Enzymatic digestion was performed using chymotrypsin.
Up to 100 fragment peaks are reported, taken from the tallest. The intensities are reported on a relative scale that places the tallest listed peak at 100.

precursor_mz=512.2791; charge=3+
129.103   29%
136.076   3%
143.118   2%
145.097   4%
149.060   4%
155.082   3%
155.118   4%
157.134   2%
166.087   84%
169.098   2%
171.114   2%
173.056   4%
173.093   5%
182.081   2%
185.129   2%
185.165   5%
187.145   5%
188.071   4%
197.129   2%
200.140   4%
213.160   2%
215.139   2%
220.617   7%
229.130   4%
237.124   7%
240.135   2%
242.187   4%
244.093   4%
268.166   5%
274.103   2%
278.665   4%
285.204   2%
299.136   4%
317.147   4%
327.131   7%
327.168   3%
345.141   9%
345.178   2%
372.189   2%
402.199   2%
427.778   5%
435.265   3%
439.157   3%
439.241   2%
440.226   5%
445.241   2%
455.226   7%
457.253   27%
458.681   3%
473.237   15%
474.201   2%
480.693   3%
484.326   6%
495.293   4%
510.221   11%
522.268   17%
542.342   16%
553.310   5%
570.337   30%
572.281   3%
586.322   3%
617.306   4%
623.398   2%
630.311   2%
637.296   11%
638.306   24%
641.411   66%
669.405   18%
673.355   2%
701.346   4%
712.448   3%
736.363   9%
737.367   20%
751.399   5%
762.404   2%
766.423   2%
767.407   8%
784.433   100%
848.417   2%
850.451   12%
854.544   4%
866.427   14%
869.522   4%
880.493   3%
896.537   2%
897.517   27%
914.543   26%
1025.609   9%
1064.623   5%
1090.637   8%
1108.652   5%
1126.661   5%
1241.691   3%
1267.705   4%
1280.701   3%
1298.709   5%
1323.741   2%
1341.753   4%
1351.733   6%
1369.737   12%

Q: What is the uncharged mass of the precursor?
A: The calculation (m/z − 1.00728) × 3 returns 1533.815 Da.

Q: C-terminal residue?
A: Phenylalanine [F].

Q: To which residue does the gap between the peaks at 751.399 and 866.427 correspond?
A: The peaks are 115.028 apart, matching aspartate (D) with residue mass 115.027.

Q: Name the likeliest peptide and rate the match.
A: KRGDLVDIKTN[Deamidated]GAF (prob. 98%)

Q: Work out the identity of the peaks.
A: y1 at 166.087, int(GD) at 173.056, int(LV-CO) at 185.165, int(LV) at 213.160, b4-NH3^2 at 220.617, b4^2 at 229.130, y2 at 237.124, int(IK) at 242.187, int(N[Deamidated]GA) at 244.093, int(TN[Deamidated]G) at 274.103, b2 at 285.204, int(KTN[Deamidated]-H2O) at 327.168, int(TN[Deamidated]GA) at 345.141, int(KTN[Deamidated]) at 345.178, int(KTN[Deamidated]G) at 402.199, b4-H2O at 439.241, b4-NH3 at 440.226, b4 at 457.253, y5 at 510.221, a5 at 542.342, b5-NH3 at 553.310, b5 at 570.337, y12-NH3^2 at 617.306, a6 at 641.411, b6 at 669.405, y7 at 751.399, b7-H2O at 766.423, b7-NH3 at 767.407, b7 at 784.433, y8-H2O at 848.417, y8 at 866.427, a8 at 869.522, b8-NH3 at 880.493, b8 at 897.517, b9 at 1025.609, b10-H2O at 1108.652, b10 at 1126.661, b11 at 1241.691, b12-H2O at 1280.701, b12 at 1298.709, a13 at 1341.753, b13-H2O at 1351.733, b13 at 1369.737

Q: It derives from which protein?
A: Large ribosomal subunit protein eL21 (rpl-21, P34334), residues 35 to 48.